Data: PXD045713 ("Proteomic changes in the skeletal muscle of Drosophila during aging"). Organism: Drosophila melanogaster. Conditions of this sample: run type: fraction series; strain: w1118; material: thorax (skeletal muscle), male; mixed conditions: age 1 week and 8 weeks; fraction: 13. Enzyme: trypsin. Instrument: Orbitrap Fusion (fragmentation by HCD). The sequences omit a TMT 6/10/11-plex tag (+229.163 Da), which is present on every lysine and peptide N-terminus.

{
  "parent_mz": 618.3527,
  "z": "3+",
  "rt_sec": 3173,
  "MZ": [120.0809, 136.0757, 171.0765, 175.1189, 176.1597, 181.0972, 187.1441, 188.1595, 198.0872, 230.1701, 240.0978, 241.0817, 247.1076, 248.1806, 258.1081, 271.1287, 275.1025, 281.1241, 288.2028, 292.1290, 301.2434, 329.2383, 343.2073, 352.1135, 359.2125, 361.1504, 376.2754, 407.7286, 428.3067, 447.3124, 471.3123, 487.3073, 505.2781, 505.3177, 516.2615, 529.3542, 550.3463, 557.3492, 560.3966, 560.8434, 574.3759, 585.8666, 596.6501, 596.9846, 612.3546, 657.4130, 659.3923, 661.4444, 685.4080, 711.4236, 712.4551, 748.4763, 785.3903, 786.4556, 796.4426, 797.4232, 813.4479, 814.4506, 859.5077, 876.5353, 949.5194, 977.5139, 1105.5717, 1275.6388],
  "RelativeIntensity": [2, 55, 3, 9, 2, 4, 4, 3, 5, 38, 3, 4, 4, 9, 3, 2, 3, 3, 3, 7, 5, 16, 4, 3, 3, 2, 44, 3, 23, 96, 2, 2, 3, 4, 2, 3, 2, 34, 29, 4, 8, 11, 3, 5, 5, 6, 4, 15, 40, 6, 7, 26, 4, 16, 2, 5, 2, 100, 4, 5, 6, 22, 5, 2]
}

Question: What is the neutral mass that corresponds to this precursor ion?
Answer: The neutral mass is 1852.036 Da, from (m/z − 1.00728) × 3.

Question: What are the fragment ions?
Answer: y1 at 376.2754 | y2 at 447.3124 | y3 at 560.3966 | y4 at 661.4444 | y5 at 748.4763 | y6 at 876.5353 | b1 at 329.2383 | b2 at 428.3067 | b3 at 557.3492 | b4 at 685.4080 | b5 at 814.4506 | b6 at 977.5139 | b7 at 1105.5717 | y6-NH3 at 859.5077 | b5-H2O at 796.4426 | b5-NH3 at 797.4232 | b9-H2O at 1275.6388 | a1 at 301.2434 | a3 at 529.3542 | a4 at 657.4130 | a5 at 786.4556 | a6 at 949.5194 | precursor-H2O+++ at 612.3546 | EQ-H2O internal at 240.0978 | EQ internal at 258.1081 | YQ internal at 292.1290 | immonium Y at 136.0757 | whole tag at 230.1701

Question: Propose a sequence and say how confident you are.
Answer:
1. VVEQEYQSTIAK (99%)

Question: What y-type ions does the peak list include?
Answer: y1, y2, y3, y4, y5 and y6.

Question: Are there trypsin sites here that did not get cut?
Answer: It has none.

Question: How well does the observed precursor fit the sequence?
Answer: Against the calculated m/z of 618.3522, the error is +0.8 ppm.

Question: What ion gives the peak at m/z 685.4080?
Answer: The annotation at m/z 685.4080 is b4, which stands for the first 4 residues (VVEQ), charge 1+.